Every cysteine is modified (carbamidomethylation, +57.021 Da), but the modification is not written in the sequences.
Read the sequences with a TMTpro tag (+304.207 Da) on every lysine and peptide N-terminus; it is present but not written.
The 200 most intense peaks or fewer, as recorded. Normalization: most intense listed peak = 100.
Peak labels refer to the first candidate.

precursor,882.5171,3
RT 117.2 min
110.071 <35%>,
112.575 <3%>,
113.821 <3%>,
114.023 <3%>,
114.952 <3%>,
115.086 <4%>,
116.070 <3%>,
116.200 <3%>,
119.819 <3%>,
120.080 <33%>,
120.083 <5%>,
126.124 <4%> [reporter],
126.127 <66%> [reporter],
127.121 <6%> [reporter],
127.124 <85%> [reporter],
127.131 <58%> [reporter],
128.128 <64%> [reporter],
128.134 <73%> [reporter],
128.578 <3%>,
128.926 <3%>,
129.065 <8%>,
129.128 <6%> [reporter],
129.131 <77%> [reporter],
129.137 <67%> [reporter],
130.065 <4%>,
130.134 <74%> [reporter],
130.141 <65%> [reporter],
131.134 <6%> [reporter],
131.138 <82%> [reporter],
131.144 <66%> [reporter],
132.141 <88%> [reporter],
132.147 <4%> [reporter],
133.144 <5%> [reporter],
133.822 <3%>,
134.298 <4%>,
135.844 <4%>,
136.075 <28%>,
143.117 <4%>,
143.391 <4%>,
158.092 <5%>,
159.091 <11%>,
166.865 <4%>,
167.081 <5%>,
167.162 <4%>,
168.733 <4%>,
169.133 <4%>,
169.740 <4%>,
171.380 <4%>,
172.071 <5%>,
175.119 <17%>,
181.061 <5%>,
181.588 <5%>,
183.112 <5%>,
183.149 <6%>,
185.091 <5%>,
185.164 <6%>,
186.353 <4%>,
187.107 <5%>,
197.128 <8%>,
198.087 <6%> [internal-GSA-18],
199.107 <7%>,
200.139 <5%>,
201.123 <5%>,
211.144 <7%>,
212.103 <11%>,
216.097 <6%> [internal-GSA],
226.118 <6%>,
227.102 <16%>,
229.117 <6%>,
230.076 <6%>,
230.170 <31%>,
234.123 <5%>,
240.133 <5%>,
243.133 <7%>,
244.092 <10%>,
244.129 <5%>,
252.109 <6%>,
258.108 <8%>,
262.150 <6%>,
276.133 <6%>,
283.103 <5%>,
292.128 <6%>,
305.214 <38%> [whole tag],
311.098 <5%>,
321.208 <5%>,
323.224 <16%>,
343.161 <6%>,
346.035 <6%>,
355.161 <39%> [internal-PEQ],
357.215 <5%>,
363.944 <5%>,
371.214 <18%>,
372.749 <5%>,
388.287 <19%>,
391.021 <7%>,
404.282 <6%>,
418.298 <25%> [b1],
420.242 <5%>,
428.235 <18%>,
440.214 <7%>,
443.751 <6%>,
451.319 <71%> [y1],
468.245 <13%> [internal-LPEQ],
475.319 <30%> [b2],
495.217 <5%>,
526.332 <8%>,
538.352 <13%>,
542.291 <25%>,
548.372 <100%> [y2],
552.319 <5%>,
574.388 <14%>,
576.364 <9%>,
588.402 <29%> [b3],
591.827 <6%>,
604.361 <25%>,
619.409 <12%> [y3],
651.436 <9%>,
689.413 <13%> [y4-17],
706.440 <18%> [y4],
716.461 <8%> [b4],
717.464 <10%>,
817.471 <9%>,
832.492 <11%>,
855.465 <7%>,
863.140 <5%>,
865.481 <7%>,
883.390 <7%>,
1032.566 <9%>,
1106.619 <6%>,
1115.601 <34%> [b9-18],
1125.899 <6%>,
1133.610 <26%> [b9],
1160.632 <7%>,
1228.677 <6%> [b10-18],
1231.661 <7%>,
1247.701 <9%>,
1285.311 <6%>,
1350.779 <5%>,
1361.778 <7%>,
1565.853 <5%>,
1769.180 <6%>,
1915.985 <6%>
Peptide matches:
1. LGLQDGSASLLPEQLLSAPK (prob. 90%)
Modified residues: only the fixed ones
Elemental formula: C106[13C]14H203N25[15N]4O36
Theoretical neutral mass: 2644.5297 Da
Error: -0.1 ppm
Explained intensity: 62%
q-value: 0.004
Protein's organism: Mus musculus
Precursor neutral mass: 2644.529 Da

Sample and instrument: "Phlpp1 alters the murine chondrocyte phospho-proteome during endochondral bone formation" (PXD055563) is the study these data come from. The sample was sourced from Mus musculus. The sample: material: chondrocytes; extract: total protein (unenriched); fraction: 12. Protease: trypsin. The measurements were made on Orbitrap Fusion Lumos.